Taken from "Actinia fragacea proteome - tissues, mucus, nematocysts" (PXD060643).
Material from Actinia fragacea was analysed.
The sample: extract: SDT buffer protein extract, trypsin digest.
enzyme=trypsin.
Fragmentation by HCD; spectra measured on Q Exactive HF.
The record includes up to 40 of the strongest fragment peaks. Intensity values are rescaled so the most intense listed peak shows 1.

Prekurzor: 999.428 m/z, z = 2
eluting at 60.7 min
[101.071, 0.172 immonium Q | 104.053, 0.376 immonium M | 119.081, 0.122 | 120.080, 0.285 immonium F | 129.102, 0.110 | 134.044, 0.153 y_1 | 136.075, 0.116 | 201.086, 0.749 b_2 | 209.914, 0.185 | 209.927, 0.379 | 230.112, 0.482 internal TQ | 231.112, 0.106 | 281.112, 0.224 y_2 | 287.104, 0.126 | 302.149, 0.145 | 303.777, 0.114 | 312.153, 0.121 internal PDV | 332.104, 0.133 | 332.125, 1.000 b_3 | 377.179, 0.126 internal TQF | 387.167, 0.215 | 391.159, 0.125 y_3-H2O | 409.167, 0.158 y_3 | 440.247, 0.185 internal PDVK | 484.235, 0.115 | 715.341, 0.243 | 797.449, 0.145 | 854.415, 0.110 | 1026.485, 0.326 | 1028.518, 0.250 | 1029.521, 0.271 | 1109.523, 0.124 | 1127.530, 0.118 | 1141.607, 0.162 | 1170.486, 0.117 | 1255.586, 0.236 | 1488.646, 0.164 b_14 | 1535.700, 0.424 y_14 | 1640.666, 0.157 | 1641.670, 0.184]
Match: AEMMPDVKPDMSGVTQFD
Estimated probability: 90%
Calculated monoisotopic mass: 1996.8580 Da
Intensity explained: 52%
Cleavages seen: 7 of 17
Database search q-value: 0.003
Protein match: Microtubule-associated protein futsch-like (LOC116298974, A0A6P8ICI1)
Residues: 115-132
Cleavage: one end was not made by the enzyme